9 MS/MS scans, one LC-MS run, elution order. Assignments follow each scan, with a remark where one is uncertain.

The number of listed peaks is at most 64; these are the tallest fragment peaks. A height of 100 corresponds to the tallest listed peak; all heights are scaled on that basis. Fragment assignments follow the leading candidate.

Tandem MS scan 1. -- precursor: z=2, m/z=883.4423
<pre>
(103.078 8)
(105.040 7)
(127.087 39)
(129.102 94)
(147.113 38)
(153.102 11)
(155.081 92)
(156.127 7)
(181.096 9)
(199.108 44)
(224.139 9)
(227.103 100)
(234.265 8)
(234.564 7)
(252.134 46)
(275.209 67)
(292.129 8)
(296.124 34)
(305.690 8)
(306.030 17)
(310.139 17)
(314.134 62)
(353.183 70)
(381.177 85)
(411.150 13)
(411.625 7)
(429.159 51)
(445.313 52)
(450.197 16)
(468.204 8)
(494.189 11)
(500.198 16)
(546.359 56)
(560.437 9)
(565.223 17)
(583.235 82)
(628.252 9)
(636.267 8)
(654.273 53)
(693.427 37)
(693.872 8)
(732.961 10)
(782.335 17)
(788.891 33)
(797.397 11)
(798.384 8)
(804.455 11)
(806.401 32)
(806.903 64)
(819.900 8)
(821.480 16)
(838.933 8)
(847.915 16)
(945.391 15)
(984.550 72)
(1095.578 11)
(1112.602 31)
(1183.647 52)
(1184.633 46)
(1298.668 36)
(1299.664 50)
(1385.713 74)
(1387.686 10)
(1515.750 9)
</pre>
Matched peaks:
y1 +K	147.113
y2 +K	275.209
y4 +GI	445.313
y5 +T	546.359
y6 +F	693.427
y7 +Q	821.480
y8 +Y	984.550
y9 +Q	1112.602
y10 +A	1183.647
y11 +D	1298.668
y12 +S	1385.713
y14++ +PE	806.401
b2 +[Delta:H(2)C(2)]-AG	155.081
b3 +P	252.134
b4 +E	381.177
b5 +S	468.204
b6 +D	583.235
b7 +A	654.273
b8 +Q	782.335
b9 +Y	945.391
y1-H2O	129.102
y7-NH3	804.455
y9-NH3	1095.578
y14-H2O++	797.397
b5-H2O	450.197
b6-H2O	565.223
b7-H2O	636.267
a2	127.087
a3	224.139
a4	353.183
int. PE-CO	199.108
int. PE	227.103
int. QY	292.129
int. PES-H2O	296.124
int. PES	314.134
int. PESD	429.159
int. PESDA	500.198
int. PESDAQ	628.252
y11 M+1	1299.664
Ranking:
  [Delta:H(2)C(2)]-AGPESDAQYQFTGIKK: highly likely, 85%
  something else: less likely, 15%
Monoisotopic mass: 1764.8683 Da; Backbone bonds with an ion: 13 of 15; From protein: ATP synthase F(0) complex subunit k, mitochondrial (ATP5MK, Q96IX5)

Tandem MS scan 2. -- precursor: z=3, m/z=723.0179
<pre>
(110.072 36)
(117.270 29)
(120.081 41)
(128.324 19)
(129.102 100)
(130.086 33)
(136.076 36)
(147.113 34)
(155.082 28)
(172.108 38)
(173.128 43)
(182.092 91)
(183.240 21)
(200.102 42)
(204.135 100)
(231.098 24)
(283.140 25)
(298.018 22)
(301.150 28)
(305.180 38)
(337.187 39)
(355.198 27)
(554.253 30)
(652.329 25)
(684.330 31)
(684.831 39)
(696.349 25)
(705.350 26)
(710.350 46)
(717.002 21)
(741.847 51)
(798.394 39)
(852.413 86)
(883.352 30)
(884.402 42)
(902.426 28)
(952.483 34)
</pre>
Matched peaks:
y1 +K	147.113
y2 +G	204.135
y3 +T	305.180
y8	884.402
y12++	684.330
y13++ +N[Deamidated]	741.847
y14++ +I	798.394
b2 +QA	200.102
b3 +T	301.150
y1-H2O	129.102
y1-NH3	130.086
b2-H2O	182.092
b3-H2O	283.140
b6-H2O	554.253
a2	172.108
prec-H2O+++	717.002
int. PG	155.082
int. TE	231.098
imm(F)	120.081
y12++ M+1	684.831
Ranking:
  QATVGDIN[Deamidated]TERPGM[Oxidation]LDFTGK: less likely, 35%
  something else: more likely than not, 65%

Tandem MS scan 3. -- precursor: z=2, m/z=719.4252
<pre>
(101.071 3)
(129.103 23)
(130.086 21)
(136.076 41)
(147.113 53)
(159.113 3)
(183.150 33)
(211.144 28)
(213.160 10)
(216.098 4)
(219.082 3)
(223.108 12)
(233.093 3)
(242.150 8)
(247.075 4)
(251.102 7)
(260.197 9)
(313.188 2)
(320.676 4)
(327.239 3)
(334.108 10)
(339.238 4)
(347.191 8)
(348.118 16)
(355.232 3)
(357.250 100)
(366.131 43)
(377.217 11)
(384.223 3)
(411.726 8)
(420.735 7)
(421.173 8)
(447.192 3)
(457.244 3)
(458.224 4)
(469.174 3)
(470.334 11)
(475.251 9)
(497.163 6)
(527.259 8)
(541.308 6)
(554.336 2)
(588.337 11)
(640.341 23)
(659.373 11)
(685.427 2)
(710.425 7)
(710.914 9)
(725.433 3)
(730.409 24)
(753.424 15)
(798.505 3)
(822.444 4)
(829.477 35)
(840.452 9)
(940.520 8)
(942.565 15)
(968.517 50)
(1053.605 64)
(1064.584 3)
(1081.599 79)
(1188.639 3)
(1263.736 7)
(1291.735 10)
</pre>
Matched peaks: nothing assigned
Ranking: no peptide assigned

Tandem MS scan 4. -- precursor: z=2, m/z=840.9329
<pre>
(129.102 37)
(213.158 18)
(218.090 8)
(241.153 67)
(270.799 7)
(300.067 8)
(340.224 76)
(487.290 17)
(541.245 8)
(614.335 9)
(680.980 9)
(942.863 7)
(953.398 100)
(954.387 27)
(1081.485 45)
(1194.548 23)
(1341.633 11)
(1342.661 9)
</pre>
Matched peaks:
y7	953.398
y8 +K	1081.485
y8++	541.245
y10 +FI	1341.633
b2 +[Acetyl]-VV	241.153
b3 +V	340.224
b4 +F	487.290
a2	213.158
Ranking:
  [Acetyl]-VVVFIKPTC[Carbamidomethyl]PYC[Carbamidomethyl]R: about even, 40%
  something else: about even, 60%

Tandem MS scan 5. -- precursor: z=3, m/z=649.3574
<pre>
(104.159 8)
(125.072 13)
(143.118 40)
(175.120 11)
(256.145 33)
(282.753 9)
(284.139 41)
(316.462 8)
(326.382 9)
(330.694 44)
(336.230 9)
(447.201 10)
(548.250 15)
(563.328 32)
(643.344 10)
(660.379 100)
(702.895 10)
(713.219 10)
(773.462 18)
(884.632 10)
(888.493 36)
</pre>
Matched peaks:
y1 +R	175.120
y4 +PYK	563.328
y5 +P	660.379
y5++	330.694
y6 +L	773.462
y7 +D	888.493
a2	143.118
prec-H2O+++	643.344
int. PW-CO	256.145
int. PW	284.139
int. PWY	447.201
int. PWYT	548.250
Ranking:
  AVPWYTINLDLPPYKR: highly likely, 90%
Monoisotopic mass: 1945.0462 Da; Backbone bonds with an ion: 5 of 15; From protein: Acid ceramidase (ASAH1, Q13510); Specificity: one end was not made by the enzyme

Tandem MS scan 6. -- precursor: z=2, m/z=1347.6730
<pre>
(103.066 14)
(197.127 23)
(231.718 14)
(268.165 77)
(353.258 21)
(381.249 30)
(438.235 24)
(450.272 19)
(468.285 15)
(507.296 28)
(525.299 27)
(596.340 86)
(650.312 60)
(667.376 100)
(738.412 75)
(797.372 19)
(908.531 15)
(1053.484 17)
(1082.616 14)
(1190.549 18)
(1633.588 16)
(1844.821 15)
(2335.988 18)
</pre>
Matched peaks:
y4	438.235
y6 +PD	650.312
y7 +F	797.372
y10 +GAQ	1053.484
y11 +H	1190.549
b2 +[Delta:H(2)C(2)]-LG	197.127
b3 +A	268.165
b4 +L	381.249
b5 +S	468.285
b6 +G	525.299
b7 +A	596.340
b8 +A	667.376
b9 +A	738.412
b11 +LG	908.531
b5-H2O	450.272
b6-H2O	507.296
Ranking:
  [Delta:H(2)C(2)]-LGALSGAAALGFASYGAHGAQFPDAYGK: highly likely, 90%
Monoisotopic mass: 2693.3238 Da; Backbone bonds with an ion: 14 of 27; From protein: Transmembrane protein 256 (TMEM256, Q8N2U0)

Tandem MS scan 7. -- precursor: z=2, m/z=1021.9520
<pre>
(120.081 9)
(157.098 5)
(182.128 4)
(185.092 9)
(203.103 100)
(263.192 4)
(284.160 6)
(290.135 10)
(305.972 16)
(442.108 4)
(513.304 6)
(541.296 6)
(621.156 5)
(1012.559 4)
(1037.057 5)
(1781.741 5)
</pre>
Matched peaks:
y2 +PS	203.103
y3 +S	290.135
b2 +SP	185.092
b3 +V	284.160
b6 +SGI	541.296
a2	157.098
a6	513.304
imm(F)	120.081
Ranking:
  SPVSGILFNNEMDDFSSPS: highly likely, 90%
Monoisotopic mass: 2041.8939 Da; Backbone bonds with an ion: 5 of 18; From protein: Glutathione hydrolase 1 proenzyme (GGT1, P19440); Specificity: one end was not made by the enzyme

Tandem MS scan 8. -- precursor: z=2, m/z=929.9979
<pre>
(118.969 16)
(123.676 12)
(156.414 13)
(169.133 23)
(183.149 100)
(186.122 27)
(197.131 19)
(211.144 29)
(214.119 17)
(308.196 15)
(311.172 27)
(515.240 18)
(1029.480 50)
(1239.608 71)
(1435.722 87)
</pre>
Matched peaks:
y9	1029.480
y9++	515.240
y11 +PL	1239.608
y13 +PV	1435.722
b2 +NV	214.119
b3 +P	311.172
a2	186.122
int. PI-CO	183.149
int. PI	211.144
int. PIP	308.196
Ranking:
  NVPIPVPLPMFSFTGSR: highly likely, 90%
Monoisotopic mass: 1857.9811 Da; Backbone bonds with an ion: 5 of 16; From protein: Methylmalonate-semialdehyde/malonate-semialdehyde dehydrogenase [acylating], mitochondrial (ALDH6A1, Q02252); Specificity: one end was not made by the enzyme

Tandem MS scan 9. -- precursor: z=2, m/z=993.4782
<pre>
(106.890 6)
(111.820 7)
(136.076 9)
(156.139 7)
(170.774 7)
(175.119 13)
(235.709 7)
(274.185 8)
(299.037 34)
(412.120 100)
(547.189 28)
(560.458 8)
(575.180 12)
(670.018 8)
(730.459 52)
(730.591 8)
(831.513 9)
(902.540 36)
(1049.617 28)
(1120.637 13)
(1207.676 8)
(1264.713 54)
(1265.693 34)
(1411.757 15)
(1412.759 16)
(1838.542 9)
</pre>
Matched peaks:
y1 +R	175.119
y2 +V	274.185
y6	730.459
y7 +T	831.513
y8 +A	902.540
y9 +F	1049.617
y10 +A	1120.637
y11 +S	1207.676
y12 +G	1264.713
y13 +F	1411.757
b2 +M[Oxidation]C[Trioxidation]	299.037
b3 +L	412.120
b4 +Y	575.180
a4	547.189
imm(Y)	136.076
y13 M+1	1412.759
Ranking:
  M[Oxidation]C[Trioxidation]LYFGSAFATPFLVVR: highly likely, 90%
Monoisotopic mass: 1984.9427 Da; Backbone bonds with an ion: 12 of 16; From protein: Cytochrome c oxidase subunit 7C, mitochondrial (COX7C, P15954)

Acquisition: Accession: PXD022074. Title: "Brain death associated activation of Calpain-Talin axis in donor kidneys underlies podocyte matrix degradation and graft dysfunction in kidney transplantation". Origin (species): Homo sapiens. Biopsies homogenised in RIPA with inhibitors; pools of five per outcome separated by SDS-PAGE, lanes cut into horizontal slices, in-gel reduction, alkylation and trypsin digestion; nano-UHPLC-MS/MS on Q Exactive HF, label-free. Conditions of this sample: run type: fraction series; material: kidney cortex biopsy, pooled; fraction: gel slice 24. The protease here was trypsin. Which instrument? Q Exactive HF.